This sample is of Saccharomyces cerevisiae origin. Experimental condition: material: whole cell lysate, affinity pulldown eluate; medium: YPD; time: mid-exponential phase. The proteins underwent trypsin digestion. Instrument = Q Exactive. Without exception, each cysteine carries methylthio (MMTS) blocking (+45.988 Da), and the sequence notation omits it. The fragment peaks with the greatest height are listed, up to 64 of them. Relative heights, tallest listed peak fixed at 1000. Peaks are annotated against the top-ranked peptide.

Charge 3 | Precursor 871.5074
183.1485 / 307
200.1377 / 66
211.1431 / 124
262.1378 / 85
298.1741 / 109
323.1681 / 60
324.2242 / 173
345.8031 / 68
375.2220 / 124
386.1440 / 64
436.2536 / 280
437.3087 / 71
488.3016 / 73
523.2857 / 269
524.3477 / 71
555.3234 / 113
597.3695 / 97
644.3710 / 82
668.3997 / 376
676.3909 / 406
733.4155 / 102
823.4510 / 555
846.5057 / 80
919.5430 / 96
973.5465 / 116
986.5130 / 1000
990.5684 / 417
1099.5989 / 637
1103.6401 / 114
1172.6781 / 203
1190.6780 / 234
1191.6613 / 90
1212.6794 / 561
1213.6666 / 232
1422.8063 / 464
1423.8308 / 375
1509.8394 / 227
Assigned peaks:
- internal-PI-CO, 183.15
- internal-PI, 211.14
- y2, 262.14
- internal-ISP, 298.17
- internal-APPG, 323.17
- internal-PIL, 324.22
- y3, 375.22
- internal-PPGAI, 436.25
- internal-PILL, 437.31
- y4, 488.30
- internal-PPGAIS, 523.29
- b5, 597.37
- b13^2, 644.37
- b6, 668.40
- y6, 676.39
- y7, 823.45
- b9, 919.54
- b10-NH3, 973.55
- y8, 986.51
- b10, 990.57
- y9, 1099.60
- b11, 1103.64
- b12-H2O, 1172.68
- b12, 1190.68
- y10, 1212.68
- y12, 1422.81
- y13, 1509.84
Possible peptides: {"LKNIQAPPGAISPILLYFSTLLDK": 0.99}
Mods: none; Chemical formula: C124H202N28O33; Calculated monoisotopic mass: 2611.4989 Da; Precursor error: +0.6 ppm; Matched intensity: 85%; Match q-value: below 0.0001; From protein: Clathrin heavy chain (CHC1, P22137); Position in protein: 405-428; Species: Saccharomyces cerevisiae; Precursor neutral mass: 2611.500 Da; Stretches of unproven order: L1-Q5, P7-G9, S19-T20, D23-K24